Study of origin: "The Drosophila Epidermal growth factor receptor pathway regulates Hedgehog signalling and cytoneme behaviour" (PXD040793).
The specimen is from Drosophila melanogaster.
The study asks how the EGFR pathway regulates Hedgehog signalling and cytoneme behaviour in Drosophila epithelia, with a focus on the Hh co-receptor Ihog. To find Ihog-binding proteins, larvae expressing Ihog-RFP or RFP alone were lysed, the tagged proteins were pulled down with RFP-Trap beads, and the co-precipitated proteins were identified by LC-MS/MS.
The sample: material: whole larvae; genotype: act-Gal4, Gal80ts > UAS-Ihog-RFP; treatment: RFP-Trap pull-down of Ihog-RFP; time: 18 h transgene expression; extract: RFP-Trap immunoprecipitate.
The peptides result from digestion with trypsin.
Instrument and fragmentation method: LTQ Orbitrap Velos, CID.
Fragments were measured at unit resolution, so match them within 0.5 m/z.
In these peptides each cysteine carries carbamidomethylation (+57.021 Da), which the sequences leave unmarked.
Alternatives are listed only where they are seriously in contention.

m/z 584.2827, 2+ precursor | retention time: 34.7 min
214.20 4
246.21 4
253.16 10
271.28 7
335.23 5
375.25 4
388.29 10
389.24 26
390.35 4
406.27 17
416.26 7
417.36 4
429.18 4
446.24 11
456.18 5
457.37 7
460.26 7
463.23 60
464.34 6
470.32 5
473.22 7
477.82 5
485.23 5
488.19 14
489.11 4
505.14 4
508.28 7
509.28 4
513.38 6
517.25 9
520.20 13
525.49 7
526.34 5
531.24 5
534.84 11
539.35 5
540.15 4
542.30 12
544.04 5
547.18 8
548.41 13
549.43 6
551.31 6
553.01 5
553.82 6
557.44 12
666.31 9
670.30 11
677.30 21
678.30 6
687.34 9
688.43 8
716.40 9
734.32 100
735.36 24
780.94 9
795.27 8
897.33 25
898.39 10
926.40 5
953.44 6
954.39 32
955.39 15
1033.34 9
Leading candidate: VNGYGLTGCAR
Confidence: 99%
Chemical formula: C48H78N16O16S | Share of listed intensity explained: 56% | Bond coverage: 7 of 10 | Measured neutral mass: 1166.551 Da
Assigned peaks: 246.21 [y2] | 463.23 [y4] | 677.30 [y6] | 734.32 [y7] | 897.33 [y8] | 954.39 [y9] | 477.82 [y9++] | 534.84 [y10++] | 214.20 [b2] | 446.24 [y4-NH3] | 547.18 [y5-NH3] | 716.40 [y7-H2O] | 253.16 [b3-H2O] | 416.26 [b4-H2O] | 473.22 [b5-H2O] | 687.34 [b7-H2O] | 406.27 [y3 or a4] | 464.34 [y4 isotope] | 678.30 [y6 isotope] | 735.36 [y7 isotope] | 898.39 [y8 isotope] | 955.39 [y9 isotope]